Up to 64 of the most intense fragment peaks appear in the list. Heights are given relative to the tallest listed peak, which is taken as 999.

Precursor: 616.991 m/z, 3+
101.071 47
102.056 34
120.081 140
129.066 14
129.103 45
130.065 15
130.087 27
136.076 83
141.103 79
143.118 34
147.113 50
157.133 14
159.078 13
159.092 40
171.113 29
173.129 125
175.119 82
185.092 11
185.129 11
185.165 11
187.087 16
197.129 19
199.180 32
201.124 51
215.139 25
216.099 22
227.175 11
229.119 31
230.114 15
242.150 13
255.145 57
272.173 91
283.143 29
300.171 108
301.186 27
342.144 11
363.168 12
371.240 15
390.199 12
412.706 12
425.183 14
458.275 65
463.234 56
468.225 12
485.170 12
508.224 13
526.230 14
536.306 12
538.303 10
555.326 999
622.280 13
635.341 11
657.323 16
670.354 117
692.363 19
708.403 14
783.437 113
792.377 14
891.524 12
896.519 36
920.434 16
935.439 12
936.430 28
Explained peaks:
- y1 +R, 175.119
- y2 +P, 272.173
- y3 +V, 371.240
- y4 +S, 458.275
- y5 +P, 555.326
- y6 +D, 670.354
- y7 +L, 783.437
- y8 +I, 896.519
- b2 +LW, 300.171
- b3 +Y, 463.234
- y2-NH3, 255.145
- y5-NH3, 538.303
- b7-H2O, 935.439
- b7-NH3, 936.430
- PS internal, 185.092
- VP internal, 197.129
- IL-CO internal, 199.180
- LD-CO internal, 201.124
- NT internal, 216.099
- IL internal, 227.175
- LD internal, 229.119
- TQ internal, 230.114
- QI internal, 242.150
- FNT internal, 363.168
- YFN internal, 425.183
- YFNT internal, 526.230
- immonium Q, 101.071
- immonium F, 120.081
- immonium Y, 136.076
- immonium W, 159.092
Best match: LWYFNTQILDPSVPR
Confidence: 0.99
Calculated monoisotopic mass: 1847.9570 Da
Matched intensity: 75%
Backbone bonds with an ion: 10 of 14
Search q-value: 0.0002
Taxon: Trypanosoma brucei

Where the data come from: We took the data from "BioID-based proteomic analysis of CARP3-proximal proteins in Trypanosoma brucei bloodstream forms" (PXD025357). Taxonomy: Trypanosoma brucei. Conditions of this sample: material: cells; time: bloodstream form. The peptides result from digestion with trypsin. Instrument used: Q Exactive. Fragment m/z values are singly charged equivalents where a charge could be assigned, and as recorded otherwise.